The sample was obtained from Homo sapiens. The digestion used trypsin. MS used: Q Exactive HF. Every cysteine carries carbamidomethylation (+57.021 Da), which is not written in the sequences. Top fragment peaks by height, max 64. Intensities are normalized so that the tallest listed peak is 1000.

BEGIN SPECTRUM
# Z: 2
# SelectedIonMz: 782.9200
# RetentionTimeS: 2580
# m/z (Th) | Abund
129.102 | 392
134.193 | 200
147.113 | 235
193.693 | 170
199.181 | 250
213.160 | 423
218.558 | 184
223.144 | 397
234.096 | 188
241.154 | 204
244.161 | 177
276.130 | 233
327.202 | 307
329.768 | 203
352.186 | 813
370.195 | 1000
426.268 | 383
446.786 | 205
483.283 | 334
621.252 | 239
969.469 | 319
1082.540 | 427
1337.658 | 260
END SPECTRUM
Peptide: (+26)-LTEIINTQHENVK
Confidence in the match: 0.40
Matched peaks: 147.113 y1 | 969.469 y8 | 1082.540 y9 | 241.154 b2 | 370.195 b3 | 483.283 b4 | 129.102 y1-H2O | 223.144 b2-H2O | 352.186 b3-H2O | 213.160 a2